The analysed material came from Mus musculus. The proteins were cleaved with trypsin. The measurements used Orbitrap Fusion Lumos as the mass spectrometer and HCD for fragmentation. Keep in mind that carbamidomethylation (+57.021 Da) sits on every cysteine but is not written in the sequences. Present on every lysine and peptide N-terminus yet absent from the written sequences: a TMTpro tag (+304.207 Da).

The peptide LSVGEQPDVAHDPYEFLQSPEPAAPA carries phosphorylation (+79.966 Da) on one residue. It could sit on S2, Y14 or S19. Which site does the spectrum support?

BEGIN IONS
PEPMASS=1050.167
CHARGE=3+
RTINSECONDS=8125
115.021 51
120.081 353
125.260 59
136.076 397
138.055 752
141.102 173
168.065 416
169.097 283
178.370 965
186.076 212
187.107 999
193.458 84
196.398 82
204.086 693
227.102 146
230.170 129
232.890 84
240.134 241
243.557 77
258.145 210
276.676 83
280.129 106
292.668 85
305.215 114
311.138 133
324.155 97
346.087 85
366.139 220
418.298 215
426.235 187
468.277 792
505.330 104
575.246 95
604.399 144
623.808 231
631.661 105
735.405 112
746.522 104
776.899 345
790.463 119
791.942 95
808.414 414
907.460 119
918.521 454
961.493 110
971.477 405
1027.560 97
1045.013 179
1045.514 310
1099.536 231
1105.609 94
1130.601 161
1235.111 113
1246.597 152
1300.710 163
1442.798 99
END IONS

b15++ at 971.477 and b16++ at 1045.013: consistent with S19, not with Y14. b12++ at 776.899, b6 at 918.521 and b15++ at 971.477 can be matched with the modification on S19, but not with it on S2. It is on S19, making the peptide LSVGEQPDVAHDPYEFLQS(+79.97)PEPAAPA.

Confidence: firm, 99%
Interpreted peaks: 120.081 -> imm F; 136.076 -> imm Y; 169.097 -> y2-H2O; 187.107 -> y2; 240.134 -> y3-H2O; 258.145 -> y3; 305.215 -> cleaved tag; 324.155 -> int(PEP); 418.298 -> b1; 426.235 -> y5; 505.330 -> b2; 604.399 -> b3; 776.899 -> b12++; 790.463 -> b5; 918.521 -> b6; 971.477 -> b15++; 1045.013 -> b16++; 1045.514 -> b16++ isotope; 1130.601 -> b8; 1300.710 -> b10